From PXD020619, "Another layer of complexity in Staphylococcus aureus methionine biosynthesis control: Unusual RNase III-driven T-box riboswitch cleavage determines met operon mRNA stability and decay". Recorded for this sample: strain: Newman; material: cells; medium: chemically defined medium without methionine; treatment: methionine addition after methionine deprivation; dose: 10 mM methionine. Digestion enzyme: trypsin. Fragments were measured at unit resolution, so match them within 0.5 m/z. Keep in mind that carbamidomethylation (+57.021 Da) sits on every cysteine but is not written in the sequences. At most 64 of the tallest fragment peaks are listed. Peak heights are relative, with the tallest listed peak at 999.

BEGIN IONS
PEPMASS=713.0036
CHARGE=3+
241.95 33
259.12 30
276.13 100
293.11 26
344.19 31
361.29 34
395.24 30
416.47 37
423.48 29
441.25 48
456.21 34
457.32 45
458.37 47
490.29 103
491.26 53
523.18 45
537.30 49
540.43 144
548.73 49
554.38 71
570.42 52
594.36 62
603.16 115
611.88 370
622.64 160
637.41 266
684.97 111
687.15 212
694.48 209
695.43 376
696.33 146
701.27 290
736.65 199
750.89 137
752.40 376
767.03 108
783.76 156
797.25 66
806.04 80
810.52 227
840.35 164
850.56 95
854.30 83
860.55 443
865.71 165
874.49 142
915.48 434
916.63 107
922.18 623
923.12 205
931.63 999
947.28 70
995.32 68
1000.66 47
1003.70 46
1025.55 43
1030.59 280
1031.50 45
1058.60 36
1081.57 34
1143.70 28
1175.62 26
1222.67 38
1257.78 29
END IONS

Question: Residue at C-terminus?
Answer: R, arginine.

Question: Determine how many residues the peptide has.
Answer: Residue count: 17.

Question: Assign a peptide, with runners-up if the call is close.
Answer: {"FQNQSFKNLDYDFESVR": "99%"}

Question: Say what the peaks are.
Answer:
mz,ion
259.12,b2-NH3
276.13,b2
344.19,y3-NH3
361.29,y3
458.37,y7(2+)
490.29,y4
554.38,b9(2+)
611.88,b10(2+)
637.41,y5
750.89,b12(2+)
752.40,y6 or b6
767.03,y12(2+)
810.52,y13(2+)
865.71,y14-H2O(2+)
874.49,y14(2+)
915.48,y7
916.63,y7+i
931.63,y15(2+)
1030.59,y8
1031.50,y8+i
1143.70,y9
1222.67,b10
1257.78,y10

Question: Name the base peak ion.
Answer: Assignment for m/z 931.63: y15(2+), i.e. the last 15 residues (NQSFKNLDYDFESVR), charge 2+.

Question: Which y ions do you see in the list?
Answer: y3, y4, y5, y7, y8, y9, y10, y12, y13, y14 and y15.

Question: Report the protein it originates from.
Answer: 5-methyltetrahydropteroyltriglutamate--homocysteine methyltransferase (metE, A6QE38), residues 376 to 392.

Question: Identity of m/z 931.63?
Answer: That's y15(2+) at m/z 931.63, in other words the last 15 residues (NQSFKNLDYDFESVR), charge 2+.